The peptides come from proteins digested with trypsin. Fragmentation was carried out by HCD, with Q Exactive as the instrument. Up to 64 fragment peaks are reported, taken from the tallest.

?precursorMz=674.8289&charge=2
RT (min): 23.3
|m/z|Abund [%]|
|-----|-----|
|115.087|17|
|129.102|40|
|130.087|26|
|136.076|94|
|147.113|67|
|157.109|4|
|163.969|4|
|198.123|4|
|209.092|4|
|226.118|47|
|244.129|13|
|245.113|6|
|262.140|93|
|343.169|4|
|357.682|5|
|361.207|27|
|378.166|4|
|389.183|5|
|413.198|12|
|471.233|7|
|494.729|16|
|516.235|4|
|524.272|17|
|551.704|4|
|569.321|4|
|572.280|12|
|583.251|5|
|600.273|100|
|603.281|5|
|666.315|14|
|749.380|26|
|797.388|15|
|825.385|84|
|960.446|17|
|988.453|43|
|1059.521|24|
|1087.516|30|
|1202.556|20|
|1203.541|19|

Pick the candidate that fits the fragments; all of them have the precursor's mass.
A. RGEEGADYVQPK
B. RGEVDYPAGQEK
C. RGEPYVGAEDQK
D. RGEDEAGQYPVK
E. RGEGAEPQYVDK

E fits best.

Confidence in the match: almost certain
Peak labels:
y1-H2O: 129.102
y1-NH3: 130.087
imm Y: 136.076
y1: 147.113
int. PQ-CO: 198.123
int. PQ: 226.118
y2-H2O: 244.129
y2-NH3: 245.113
y2: 262.140
b3: 343.169
y3: 361.207
int. YVD: 378.166
int. PQY: 389.183
b8^2+: 413.198
b5: 471.233
b9^2+: 494.729
y4: 524.272
a6: 572.280
b6-NH3: 583.251
b6: 600.273
int. PQYVD: 603.281
p-NH3^2+: 666.315
y6: 749.380
a8: 797.388
b8: 825.385
b9: 988.453
a10: 1059.521
b10: 1087.516
b11: 1202.556